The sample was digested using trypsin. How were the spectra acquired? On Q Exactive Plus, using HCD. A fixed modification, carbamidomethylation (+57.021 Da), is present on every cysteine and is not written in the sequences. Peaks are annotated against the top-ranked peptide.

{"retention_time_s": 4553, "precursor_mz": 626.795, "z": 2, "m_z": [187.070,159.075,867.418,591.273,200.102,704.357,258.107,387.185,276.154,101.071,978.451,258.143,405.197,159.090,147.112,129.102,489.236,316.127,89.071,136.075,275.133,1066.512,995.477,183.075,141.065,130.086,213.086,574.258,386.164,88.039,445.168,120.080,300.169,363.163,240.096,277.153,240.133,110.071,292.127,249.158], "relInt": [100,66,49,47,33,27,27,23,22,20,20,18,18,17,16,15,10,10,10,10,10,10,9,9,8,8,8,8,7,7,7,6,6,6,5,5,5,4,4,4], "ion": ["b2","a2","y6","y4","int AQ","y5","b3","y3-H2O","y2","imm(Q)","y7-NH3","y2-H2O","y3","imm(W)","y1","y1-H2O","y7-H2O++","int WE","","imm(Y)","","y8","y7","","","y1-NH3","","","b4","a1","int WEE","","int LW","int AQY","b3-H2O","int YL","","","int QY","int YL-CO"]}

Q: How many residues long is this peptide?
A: The peptide is 10 residues long.

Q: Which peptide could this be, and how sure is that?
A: DAAQYLWEEK
Certainty: confident, 99%
Close rivals: none in contention